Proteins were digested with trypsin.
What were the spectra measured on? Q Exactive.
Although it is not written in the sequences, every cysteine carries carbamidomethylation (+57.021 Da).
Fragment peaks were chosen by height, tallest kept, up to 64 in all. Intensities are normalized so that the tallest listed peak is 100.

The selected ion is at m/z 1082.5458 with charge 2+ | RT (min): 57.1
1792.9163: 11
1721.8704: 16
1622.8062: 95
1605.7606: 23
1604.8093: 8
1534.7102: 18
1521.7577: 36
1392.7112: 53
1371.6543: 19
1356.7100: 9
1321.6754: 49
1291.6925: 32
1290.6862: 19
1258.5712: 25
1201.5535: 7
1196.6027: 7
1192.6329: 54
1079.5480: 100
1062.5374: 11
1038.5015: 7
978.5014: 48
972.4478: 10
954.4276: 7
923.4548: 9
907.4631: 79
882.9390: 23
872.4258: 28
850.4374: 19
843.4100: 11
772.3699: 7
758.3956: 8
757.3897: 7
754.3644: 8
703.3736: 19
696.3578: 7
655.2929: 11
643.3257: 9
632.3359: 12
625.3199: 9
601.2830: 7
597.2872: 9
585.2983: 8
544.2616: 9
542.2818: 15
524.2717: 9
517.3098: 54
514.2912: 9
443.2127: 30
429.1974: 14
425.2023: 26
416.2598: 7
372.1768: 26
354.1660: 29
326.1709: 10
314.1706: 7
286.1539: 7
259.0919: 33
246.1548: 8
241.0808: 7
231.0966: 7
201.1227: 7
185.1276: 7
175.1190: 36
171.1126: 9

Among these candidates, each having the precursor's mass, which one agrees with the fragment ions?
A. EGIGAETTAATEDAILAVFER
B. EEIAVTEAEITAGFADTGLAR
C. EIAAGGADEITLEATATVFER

The answer is B. Matched b and y ions per candidate: 3 for A, 25 for B and 2 for C.

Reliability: 0.99
Annotation:
1079.5480	y11
1622.8062	y16
907.4631	y9
517.3098	y5
1192.6329	y12
1392.7112	y14
1321.6754	y13
978.5014	y10
1521.7577	y15
175.1190	y1
259.0919	b2
443.2127	b4
354.1660	b3-H2O
425.2023	b4-H2O
372.1768	b3
703.3736	y7
850.4374	y8
1721.8704	y17
542.2818	b5
632.3359	y6
843.4100	b8
1792.9163	y18
972.4478	b9
524.2717	b5-H2O
171.1126	AV internal
625.3199	b6-H2O
643.3257	b6
246.1548	y2
754.3644	b7-H2O
241.0808	b2-H2O
314.1706	EIA internal
772.3699	b7
201.1227	VT internal
231.0966	a2
416.2598	y4
185.1276	IA internal